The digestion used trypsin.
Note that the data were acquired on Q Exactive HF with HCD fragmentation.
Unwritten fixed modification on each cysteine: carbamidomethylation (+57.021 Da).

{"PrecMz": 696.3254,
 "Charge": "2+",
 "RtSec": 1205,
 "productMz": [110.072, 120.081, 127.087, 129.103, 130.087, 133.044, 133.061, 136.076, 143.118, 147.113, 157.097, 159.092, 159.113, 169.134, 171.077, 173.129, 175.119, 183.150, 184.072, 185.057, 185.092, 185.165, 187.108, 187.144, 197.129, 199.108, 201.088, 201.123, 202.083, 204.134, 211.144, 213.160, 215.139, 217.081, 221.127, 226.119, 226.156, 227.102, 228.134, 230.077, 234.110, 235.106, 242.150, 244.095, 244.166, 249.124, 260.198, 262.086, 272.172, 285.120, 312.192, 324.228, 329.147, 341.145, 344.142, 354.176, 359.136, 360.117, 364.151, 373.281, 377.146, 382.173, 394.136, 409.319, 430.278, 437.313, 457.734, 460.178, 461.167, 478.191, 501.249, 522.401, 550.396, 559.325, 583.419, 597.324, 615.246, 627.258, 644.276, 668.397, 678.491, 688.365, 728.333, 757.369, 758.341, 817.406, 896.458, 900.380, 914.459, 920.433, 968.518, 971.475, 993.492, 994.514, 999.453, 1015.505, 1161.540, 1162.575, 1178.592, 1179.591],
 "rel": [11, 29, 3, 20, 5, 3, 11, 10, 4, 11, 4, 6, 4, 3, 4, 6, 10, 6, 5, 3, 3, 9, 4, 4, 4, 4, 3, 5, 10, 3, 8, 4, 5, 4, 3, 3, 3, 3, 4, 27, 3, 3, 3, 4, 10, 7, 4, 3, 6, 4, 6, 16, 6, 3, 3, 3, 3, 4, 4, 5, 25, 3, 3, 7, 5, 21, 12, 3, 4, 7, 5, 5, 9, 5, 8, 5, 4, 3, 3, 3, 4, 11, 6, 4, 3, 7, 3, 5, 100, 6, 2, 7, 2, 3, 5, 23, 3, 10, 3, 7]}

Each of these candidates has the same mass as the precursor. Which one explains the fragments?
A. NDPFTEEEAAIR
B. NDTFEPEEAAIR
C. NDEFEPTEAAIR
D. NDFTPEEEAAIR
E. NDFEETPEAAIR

Answer: D (NDFTPEEEAAIR). Looking at matched b and y ions, we get 7 for A, 9 for B, 5 for C, 12 for D and 7 for E.

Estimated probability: 99%
Explained peaks: 120.081: imm F, 175.119: y_1, 199.108: internal-TP, 201.088: internal-EA, 202.083: a_2, 221.127: internal-FT-CO, 227.102: internal-PE, 230.077: b_2, 249.124: internal-FT, 359.136: b_3-H2O, 360.117: b_3-NH3, 364.151: internal-DFT, 377.146: b_3, 430.278: y_4, 457.734: y_8(2+), 461.167: b_4-NH3, 478.191: b_4, 559.325: y_5, 688.365: y_6, 817.406: y_7, 914.459: y_8, 1015.505: y_9, 1162.575: y_10